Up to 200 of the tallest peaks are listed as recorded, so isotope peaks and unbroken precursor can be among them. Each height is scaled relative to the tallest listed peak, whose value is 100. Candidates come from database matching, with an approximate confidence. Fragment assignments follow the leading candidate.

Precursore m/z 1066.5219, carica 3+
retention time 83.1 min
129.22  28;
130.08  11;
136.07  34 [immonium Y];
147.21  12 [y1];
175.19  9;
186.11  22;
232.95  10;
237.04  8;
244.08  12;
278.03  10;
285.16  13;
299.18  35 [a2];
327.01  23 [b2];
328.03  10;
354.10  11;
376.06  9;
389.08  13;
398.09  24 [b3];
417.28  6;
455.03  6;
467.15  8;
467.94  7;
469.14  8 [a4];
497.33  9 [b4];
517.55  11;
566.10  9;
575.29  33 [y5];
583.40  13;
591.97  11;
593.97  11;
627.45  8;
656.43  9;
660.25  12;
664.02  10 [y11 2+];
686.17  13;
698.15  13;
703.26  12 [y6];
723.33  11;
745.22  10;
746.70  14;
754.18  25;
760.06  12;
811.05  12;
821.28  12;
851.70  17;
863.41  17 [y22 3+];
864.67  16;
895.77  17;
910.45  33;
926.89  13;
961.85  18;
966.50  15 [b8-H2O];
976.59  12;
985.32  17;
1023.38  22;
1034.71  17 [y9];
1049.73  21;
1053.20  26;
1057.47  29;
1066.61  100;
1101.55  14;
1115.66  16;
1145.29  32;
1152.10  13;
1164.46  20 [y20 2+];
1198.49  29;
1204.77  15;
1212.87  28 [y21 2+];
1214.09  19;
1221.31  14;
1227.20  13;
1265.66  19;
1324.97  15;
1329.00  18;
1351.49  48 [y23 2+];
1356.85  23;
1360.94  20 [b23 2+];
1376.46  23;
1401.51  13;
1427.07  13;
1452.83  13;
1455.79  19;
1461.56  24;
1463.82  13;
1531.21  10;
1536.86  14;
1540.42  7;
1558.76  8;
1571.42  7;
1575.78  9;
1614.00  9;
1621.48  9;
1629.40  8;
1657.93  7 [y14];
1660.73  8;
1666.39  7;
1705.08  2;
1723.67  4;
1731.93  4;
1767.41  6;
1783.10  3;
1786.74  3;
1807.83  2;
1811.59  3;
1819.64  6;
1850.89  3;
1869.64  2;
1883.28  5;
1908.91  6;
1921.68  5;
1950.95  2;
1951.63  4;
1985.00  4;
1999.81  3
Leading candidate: YYAVNYPLRDGIDDESYEAIFKPVMTK - very strong, 99%
Elemental formula: C147H217N33O45S; Theoretical neutral mass: 3196.5427 Da; Error: +0.4 ppm; Backbone bonds with an ion: 13 of 26; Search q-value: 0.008; Measured neutral mass: 3196.544 Da

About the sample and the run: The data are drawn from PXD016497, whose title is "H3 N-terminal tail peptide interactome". The sample material stems from Xenopus laevis. Sample conditions: material: egg extract; extract: biotinylated H3.3 N-terminal tail peptide pull-down, streptavidin beads. Peptides were generated by digestion with trypsin. The peptide ions were fragmented by HCD; the mass spectrometer was Orbitrap Fusion. Fragment masses are of low resolution, good to about 0.5 m/z.